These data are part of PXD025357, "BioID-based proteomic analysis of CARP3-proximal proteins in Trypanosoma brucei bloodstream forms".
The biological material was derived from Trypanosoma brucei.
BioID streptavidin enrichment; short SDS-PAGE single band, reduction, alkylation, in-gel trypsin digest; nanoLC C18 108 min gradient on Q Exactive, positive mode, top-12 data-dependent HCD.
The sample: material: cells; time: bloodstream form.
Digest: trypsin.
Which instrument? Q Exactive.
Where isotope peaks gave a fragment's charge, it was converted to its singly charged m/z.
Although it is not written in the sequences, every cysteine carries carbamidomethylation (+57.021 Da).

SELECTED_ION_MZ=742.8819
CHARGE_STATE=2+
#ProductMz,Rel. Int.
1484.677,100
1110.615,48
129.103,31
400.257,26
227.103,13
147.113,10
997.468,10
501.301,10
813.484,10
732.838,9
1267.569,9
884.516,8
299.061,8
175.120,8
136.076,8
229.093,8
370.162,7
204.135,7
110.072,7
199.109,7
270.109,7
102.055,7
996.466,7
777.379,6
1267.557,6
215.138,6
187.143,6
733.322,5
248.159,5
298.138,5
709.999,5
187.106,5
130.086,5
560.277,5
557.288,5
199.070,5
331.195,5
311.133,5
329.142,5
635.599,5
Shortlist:
- ESASPEAGAALTPVGK (fairly confident)
Modifications: none
Formula: C63H105N17O24
Calculated mass: 1483.7518 Da
Precursor error: -1.7 ppm
Share of listed intensity explained: 41%
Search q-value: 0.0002
Measured neutral mass: 1483.749 Da
Order not fixed by the main ion series: E1-S4, P5-E6, G8-L11, P13-V14
Peaks accounted for: y12 at 1110.615, y1-H2O at 129.103, y4 at 400.257, y1 at 147.113, y5 at 501.301, y9 at 813.484, y10 at 884.516, y2 at 204.135, b3-H2O at 270.109, a1 at 102.055, int. PEA at 298.138, y2-NH3 at 187.106, y1-NH3 at 130.086, b2-H2O at 199.070